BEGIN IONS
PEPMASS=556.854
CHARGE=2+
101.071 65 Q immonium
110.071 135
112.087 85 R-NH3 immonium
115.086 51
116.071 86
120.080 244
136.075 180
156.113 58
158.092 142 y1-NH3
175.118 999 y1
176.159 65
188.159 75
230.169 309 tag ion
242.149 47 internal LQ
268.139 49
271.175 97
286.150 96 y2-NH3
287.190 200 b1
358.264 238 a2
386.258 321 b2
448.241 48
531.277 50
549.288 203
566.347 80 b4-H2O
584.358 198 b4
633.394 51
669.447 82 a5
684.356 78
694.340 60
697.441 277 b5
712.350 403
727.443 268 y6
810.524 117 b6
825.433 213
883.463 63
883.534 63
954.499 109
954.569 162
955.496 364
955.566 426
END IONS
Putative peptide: (tmt)-GVPTLLQR, high
Monoisotopic mass: 1111.6916 Da
Intensity explained: 51%
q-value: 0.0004
Source protein: Uncharacterized protein (NEMVEDRAFT_v1g196524, A7RFR0)
Position in protein: 306-313
Protein's organism: Nematostella vectensis
Order not fixed by the main ion series: P3-T4

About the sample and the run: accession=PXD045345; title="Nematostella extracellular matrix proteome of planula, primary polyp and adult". In terms of species, the sample is from Nematostella vectensis. Sample conditions: material: decellularized mesoglea (extracellular matrix). Digestion: trypsin. Recorded on Q Exactive.